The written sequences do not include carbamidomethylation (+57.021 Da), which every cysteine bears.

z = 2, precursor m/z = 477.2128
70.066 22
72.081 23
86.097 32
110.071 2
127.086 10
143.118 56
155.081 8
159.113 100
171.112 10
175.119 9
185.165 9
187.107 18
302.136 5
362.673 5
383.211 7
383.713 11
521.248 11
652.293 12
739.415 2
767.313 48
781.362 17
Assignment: SVDMCVSR (prob. 99%)
Chemical formula: C36H64N12O14S2 | Theoretical neutral mass: 952.4106 Da | Cleavages seen: 4 of 7 | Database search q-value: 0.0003 | Protein match: DNA-binding response regulator (gltR-I, Q88R63) | Organism: Pseudomonas putida | Precursor neutral mass: 952.411 Da | Order not shown by the fragments: S1-V2, C5-S7
Peak assignments:
* 72.081 = imm. V
* 159.113 = a2
* 175.119 = y1
* 187.107 = b2
* 302.136 = b3
* 521.248 = y4
* 652.293 = y5
* 767.313 = y6

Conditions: The sample was obtained from Pseudomonas putida KT2440. The sample: strain: PaW85 (KT2440 isogenic); material: whole cells; genotype: truA deletion; medium: M9 glucose + casamino acids; time: mid-log phase. enzyme=trypsin. Instrument used: LTQ Orbitrap XL.